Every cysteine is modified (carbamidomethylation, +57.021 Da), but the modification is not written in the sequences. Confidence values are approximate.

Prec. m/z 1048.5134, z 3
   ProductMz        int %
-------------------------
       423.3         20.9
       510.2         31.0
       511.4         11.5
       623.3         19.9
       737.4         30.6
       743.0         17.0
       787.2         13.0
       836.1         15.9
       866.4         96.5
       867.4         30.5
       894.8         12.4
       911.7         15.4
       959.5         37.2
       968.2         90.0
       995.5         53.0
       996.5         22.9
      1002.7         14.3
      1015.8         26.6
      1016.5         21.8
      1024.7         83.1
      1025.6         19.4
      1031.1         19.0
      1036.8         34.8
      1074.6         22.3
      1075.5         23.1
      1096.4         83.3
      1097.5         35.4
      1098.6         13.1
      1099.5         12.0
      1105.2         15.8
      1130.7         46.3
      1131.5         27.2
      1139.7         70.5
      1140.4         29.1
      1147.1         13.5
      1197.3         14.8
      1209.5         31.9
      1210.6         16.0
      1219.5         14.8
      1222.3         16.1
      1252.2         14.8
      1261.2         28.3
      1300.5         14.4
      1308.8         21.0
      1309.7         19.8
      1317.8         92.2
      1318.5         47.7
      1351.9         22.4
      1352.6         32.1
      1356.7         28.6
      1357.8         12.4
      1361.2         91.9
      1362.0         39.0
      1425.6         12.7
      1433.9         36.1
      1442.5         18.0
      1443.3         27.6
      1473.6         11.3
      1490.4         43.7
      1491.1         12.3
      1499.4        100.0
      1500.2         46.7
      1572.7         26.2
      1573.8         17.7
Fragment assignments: 423.3 y3 +YLK | 510.2 y4 +S | 623.3 y5 +L | 866.4 y7 +DQ | 995.5 y8 +E | 1096.4 y9 +T | 1209.5 y10 +L | 1356.7 y11 +F | 743.0 y12^2 +Q | 836.1 y14^2 +VS | 1473.6 b13 | 737.4 b13^2 | 1572.7 b14 +V | 787.2 b14^2 | 894.8 b16^2 +SQ | 968.2 b17^2 +F | 1024.7 b18^2 +L | 1075.5 b19^2 +T | 1139.7 b20^2 +E | 1197.3 b21^2 +D | 1261.2 b22^2 +Q | 1317.8 b23^2 +L | 1361.2 b24^2 +S | 1442.5 b25^2 +Y | 1499.4 b26^2 +L | 1130.7 b20-H2O^2 | 1252.2 b22-H2O^2 | 1308.8 b23-H2O^2 | 1433.9 b25-H2O^2 | 1490.4 b26-H2O^2 | 511.4 y4+i | 867.4 y7+i | 996.5 y8+i | 1097.5 y9+i | 1210.6 y10+i | 1357.8 y11+i | 1573.8 b14+i
Rank 1: HM[Oxidation]ITGDAEDILNFVSQFLTEDQLSYLK (very strong)
Error: +0.5 ppm
Matched intensity: 69%

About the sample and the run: The sample was obtained from Magallana gigas. Recorded for this sample: material: gill mitochondria; extract: phosphoprotein-enriched mitochondrial proteins. Proteins were digested with trypsin. Fragments were measured at unit resolution, so match them within 0.5 m/z.